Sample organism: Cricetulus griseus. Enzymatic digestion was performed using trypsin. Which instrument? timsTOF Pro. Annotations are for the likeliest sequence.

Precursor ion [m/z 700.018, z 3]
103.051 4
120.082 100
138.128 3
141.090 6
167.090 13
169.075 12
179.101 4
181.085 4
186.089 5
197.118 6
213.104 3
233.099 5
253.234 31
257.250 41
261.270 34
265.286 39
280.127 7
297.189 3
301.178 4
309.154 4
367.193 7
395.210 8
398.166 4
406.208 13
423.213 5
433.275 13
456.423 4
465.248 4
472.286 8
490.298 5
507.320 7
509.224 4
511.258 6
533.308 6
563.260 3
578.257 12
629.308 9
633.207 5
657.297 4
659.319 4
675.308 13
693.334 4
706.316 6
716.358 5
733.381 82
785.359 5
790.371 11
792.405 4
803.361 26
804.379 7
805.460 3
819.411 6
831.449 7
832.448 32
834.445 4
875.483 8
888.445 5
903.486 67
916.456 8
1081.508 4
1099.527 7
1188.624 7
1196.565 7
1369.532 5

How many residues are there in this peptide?
It has 17 residues.

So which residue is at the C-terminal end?
Asparagine (N).

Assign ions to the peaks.
280.127 = y2 +FN, 693.334 = y6, 790.371 = y7 +P, 433.275 = b1 +[TMTpro]-Q, 490.298 = b2 +G, 733.381 = b4 +QD, 832.448 = b5 +V, 903.486 = b6 +A, 675.308 = y6-18, 1081.508 = y10-17, 472.286 = b2-18, 716.358 = b4-17, 186.089 = int. GQ, 309.154 = int. PPN, 398.166 = int. PGDQ, 406.208 = int. PPPN, 578.257 = int. PPNPGD, 120.082 = immonium F

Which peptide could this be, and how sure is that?
[TMTpro]-QGQDVAPPPNPGDQIFN
Confidence in the match: 0.99

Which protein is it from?
Microtubule-associated protein RP/EB family member 3 (Mapre3, G3GXR7), residues 131 to 147.

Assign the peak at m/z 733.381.
The peak at m/z 733.381 is b4: the first 4 residues (QGQD), charge 1+.

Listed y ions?
y2, y6 and y7.